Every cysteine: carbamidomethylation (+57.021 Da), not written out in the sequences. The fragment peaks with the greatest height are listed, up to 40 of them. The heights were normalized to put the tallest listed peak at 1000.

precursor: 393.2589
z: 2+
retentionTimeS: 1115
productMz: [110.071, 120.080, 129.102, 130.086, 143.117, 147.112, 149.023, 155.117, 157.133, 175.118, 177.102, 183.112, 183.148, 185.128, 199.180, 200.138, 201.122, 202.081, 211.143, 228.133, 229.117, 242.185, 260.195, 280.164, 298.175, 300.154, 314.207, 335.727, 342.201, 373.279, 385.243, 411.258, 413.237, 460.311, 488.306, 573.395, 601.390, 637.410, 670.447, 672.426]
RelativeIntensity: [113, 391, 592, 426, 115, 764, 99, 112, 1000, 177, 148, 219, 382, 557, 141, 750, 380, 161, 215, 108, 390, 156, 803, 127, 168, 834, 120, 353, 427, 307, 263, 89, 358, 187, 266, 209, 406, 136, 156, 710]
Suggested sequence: IAIDILK, probability 0.50 / LALDLLK, probability 0.50
These differ only by I and L, which have the same mass.
Fragment assignments (first sequence):
m/z 129.102: y1-H2O
m/z 130.086: y1-NH3
m/z 147.112: y1
m/z 157.133: a2
m/z 185.128: b2
m/z 201.122: int ID-CO
m/z 229.117: int ID
m/z 242.185: y2-H2O
m/z 260.195: y2
m/z 300.154: int AID
m/z 342.201: int IDI
m/z 373.279: y3
m/z 385.243: a4
m/z 413.237: b4
m/z 488.306: y4
m/z 601.390: y5
m/z 672.426: y6

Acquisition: Proteins were cut into peptides with trypsin. Spectra were acquired by HCD fragmentation; the instrument was Q Exactive HF.